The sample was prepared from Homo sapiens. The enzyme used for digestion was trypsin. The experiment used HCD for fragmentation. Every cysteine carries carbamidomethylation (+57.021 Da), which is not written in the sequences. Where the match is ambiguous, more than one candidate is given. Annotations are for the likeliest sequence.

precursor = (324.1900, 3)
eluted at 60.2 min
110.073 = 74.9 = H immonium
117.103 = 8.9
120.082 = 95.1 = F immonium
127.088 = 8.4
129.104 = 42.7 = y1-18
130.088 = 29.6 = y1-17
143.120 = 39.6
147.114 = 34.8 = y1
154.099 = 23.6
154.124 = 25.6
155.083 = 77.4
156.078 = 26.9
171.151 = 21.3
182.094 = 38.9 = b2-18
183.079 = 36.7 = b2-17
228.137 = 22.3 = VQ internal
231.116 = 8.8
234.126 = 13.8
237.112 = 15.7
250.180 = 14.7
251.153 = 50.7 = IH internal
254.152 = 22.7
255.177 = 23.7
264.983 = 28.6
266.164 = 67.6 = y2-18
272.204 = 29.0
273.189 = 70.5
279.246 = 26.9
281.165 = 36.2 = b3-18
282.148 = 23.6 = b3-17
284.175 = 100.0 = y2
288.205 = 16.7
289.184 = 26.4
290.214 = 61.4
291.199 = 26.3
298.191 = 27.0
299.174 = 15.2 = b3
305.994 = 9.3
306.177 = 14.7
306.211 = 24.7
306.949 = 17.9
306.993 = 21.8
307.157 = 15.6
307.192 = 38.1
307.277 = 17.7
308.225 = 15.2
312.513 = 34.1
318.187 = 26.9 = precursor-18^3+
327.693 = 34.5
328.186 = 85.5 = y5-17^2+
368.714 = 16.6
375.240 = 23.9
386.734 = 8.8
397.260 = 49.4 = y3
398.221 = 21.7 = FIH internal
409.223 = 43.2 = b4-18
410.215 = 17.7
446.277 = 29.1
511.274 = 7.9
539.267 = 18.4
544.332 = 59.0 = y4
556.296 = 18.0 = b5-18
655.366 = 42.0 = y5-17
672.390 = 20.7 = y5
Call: QAVQFIHK 99%
PTMs: none
Molecular formula: C45H71N13O11
Precursor error: +8.8 ppm
Cleavages seen: 5 of 7
Protein: Nuclear receptor-interacting protein 3 (NRIP3, Q9NQ35)
Location: 31-38
Species: Homo sapiens